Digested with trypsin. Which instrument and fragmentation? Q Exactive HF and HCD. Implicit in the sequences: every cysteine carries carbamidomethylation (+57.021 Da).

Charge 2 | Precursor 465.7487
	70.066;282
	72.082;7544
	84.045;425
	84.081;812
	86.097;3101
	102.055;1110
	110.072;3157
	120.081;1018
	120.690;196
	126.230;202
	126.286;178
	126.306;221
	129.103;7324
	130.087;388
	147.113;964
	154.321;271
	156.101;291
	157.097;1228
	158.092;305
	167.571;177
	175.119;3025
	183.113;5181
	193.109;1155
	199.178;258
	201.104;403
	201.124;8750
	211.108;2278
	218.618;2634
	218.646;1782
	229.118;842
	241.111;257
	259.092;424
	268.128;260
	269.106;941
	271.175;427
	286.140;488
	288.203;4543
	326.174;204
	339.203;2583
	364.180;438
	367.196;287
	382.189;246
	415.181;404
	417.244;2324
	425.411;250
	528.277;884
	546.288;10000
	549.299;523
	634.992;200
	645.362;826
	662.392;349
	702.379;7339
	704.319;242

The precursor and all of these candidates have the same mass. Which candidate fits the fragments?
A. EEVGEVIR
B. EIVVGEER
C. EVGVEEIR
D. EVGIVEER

Option: C; peptide: EVGVEEIR. Count the b and y ions that match: 4 for A, 1 for B, 8 for C and 5 for D.

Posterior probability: 0.99
Fragment ions: 546.288 y4, 201.124 a2, 72.082 imm V, 702.379 y6, 129.103 int(VG-CO), 288.203 y2, 86.097 imm L/I, 175.119 y1, 417.244 y3, 211.108 b2-H2O, 157.097 int(VG), 102.055 a1, 528.277 y4-H2O, 229.118 b2, 645.362 y5, 286.140 b3, 271.175 y2-NH3, 84.045 imm E-H2O, 259.092 int(EE), 415.181 int(GVEE), 158.092 y1-NH3, 367.196 b4-H2O, 268.128 b3-H2O